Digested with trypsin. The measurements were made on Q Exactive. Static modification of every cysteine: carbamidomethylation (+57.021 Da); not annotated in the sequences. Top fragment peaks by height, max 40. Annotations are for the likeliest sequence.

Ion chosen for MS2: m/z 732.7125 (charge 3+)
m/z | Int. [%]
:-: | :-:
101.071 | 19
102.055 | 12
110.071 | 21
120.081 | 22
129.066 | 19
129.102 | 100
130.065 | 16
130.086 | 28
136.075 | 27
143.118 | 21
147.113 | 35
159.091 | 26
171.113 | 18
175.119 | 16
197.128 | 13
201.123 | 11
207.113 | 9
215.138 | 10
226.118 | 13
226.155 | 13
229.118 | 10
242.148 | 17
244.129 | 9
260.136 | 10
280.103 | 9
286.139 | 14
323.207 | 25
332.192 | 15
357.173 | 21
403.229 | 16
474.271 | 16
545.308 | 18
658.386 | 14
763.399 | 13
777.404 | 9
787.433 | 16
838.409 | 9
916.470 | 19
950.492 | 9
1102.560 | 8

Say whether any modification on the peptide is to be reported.
No modification to report.

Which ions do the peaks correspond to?
147.113: y1; 332.192: y3; 403.229: y4; 474.271: y5; 545.308: y6; 658.386: y7; 787.433: y8; 916.470: y9; 1102.560: y10; 763.399: y14^2+; 129.066: b2; 242.148: b3; 357.173: b4; 129.102: y1-H2O; 130.086: y1-NH3; 101.071: a2; 143.118: GL-CO internal; 171.113: GL internal; 201.123: LD-CO internal; 226.155: KP internal; 229.118: LD internal; 244.129: DK internal; 286.139: GLD internal; 323.207: KPP internal; 102.055: immonium E; 159.091: immonium W

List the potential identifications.
AGLDADKPPKTWEELAAAGQK (high)